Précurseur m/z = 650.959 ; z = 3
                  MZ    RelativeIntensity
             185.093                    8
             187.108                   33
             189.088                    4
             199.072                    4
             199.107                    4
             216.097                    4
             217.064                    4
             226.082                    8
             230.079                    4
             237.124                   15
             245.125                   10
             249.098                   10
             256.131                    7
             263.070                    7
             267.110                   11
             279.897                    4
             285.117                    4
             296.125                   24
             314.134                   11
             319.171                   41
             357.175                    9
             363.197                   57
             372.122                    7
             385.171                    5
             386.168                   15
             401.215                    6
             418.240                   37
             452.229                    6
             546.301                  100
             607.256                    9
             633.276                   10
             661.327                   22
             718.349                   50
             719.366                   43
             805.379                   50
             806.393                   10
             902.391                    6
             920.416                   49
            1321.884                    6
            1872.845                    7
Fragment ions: 546.301 y(6); 718.349 y(8); 805.379 y(9); 920.416 y(10); 319.171 y(3); 418.240 y(4); 187.108 b(2); 296.125 int. PSE-H2O; 661.327 y(7); 314.134 int. PSE; 245.125 y(2)-NH3; 357.175 b(4)-H2O; 185.093 int. PS; 256.131 b(3)-H2O; 902.391 y(10)-H2O; 401.215 y(4)-NH3; 385.171 int. PSEA; 216.097 int. SQ; 230.079 int. GDG; 199.107 int. TP; 189.088 int. ST
Interpretation: SVSTPSEAGSQDSGDGAVGSR (0.90)
Chemical formula: C75H123N25O36
Share of listed intensity explained: 67%
Backbone bonds with an ion: 8 of 20
Source protein: Cytoplasmic dynein 1 intermediate chain 2 (DYNC1I2, Q13409)
Order not shown by the fragments: S1-V2, S3-Q11, G16-A17, G19-R21

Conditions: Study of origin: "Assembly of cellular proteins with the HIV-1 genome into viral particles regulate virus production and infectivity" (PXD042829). Source organism: Homo sapiens. Recorded for this sample: strain: SupT1; material: whole-cell lysate; dataset: whole-cell proteome. Digestion protease: trypsin. Instrument = Q Exactive. The software merged each recognised isotope cluster into one peak at charge 1.